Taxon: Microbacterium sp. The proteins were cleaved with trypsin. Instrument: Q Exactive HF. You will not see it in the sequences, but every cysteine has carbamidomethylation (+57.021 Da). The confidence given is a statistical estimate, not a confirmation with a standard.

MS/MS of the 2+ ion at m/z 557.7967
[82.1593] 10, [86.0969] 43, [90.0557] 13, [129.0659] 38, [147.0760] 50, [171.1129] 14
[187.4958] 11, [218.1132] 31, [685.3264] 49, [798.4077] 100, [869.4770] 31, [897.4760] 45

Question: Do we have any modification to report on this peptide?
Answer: None.

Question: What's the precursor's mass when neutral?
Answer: Mass (neutral) 1113.579 Da, computed as (m/z − 1.00728) × 2.

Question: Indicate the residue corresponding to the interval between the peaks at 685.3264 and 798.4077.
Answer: Peak-to-peak difference 113.0813; matches leucine or isoleucine (L/I), residue mass 113.0841.

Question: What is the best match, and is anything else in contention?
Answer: GLRGGDELVAGA
Estimated confidence: 99%

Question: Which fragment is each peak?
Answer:
- 90.0557: y1
- 147.0760: y2
- 218.1132: y3
- 171.1129: b2
- 685.3264: b7
- 798.4077: b8
- 897.4760: b9
- 129.0659: y2-H2O
- 869.4770: a9
- 86.0969: imm L/I

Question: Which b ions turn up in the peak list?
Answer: b2, b7, b8 and b9.